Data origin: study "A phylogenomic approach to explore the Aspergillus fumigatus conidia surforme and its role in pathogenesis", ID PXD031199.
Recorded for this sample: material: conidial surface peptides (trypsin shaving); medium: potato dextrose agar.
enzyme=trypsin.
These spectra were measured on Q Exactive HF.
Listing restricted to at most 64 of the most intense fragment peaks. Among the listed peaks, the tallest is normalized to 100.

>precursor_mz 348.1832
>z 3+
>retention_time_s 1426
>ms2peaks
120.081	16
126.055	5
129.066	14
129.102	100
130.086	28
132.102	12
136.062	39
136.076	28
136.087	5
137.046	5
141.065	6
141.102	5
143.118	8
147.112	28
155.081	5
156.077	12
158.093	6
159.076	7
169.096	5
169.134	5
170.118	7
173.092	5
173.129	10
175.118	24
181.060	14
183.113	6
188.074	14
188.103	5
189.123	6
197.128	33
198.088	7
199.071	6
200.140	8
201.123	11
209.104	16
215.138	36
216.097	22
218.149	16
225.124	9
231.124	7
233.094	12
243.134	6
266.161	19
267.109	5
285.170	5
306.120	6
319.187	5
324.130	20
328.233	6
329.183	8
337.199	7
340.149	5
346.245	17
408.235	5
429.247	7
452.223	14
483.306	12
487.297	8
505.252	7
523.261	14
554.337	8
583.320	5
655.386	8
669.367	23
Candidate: MEIDAHKAK
How sure: high
PTMs: none
Formula: C44H75N13O14S
Theoretical neutral mass: 1041.5277 Da
Intensity explained: 33%
Bond coverage: 6 of 8
Peptide ends: one end was not made by the enzyme
Annotated peaks: y1-H2O (129.102); y1-NH3 (130.086); y1 (147.112); y2-H2O (200.140); y2-NH3 (201.123); y2 (218.149); a2 (233.094); y3-H2O (328.233); b6-H2O++ (340.149); y3 (346.245); y4 (483.306); y5 (554.337); y6 (669.367)